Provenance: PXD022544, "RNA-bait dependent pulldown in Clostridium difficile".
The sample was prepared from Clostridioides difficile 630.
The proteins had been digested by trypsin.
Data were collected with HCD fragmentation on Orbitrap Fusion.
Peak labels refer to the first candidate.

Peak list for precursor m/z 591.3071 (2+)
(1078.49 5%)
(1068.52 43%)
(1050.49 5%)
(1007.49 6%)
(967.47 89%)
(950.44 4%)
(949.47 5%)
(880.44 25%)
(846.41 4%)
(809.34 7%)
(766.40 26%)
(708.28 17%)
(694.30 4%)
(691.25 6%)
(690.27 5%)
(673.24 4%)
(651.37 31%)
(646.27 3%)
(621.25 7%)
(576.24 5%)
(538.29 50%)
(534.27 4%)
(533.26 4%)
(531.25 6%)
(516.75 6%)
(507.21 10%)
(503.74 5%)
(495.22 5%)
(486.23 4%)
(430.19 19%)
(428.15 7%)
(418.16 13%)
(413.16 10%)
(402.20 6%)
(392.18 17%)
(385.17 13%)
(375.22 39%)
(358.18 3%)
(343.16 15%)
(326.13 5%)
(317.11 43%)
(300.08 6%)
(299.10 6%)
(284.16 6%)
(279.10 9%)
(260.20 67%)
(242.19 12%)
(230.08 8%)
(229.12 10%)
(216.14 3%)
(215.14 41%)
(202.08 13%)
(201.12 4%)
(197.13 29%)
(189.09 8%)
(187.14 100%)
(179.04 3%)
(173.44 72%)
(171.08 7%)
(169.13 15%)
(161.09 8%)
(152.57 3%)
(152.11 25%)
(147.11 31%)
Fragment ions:
147.11 y1
161.09 internal-TS-28
171.08 internal-TS-18
187.14 a2
189.09 internal-TS
197.13 b2-18
201.12 internal-DL-28
202.08 internal-SN
215.14 b2
229.12 internal-DL
230.08 internal-ND
242.19 y2-18
260.20 y2
279.10 internal-YD
284.16 b3-18
299.10 internal-SND-18
317.11 internal-SND
343.16 internal-NDL
375.22 y3
392.18 internal-DLY
418.16 internal-TSND
430.19 internal-SNDL
507.21 internal-DLYD
531.25 b5
538.29 y4
651.37 y5
766.40 y6
880.44 y7
949.47 y8-18
950.44 y8-17
967.47 y8
1068.52 y9
Candidate: LTSNDLYDLK - high
Modifications: none
Calculated mass: 1180.5976 Da
From protein: Acetyl-coenzyme A carboxylase carboxyl transferase subunit alpha (accA, Q187P7)
Organism: Clostridioides difficile
Order not shown by the fragments: none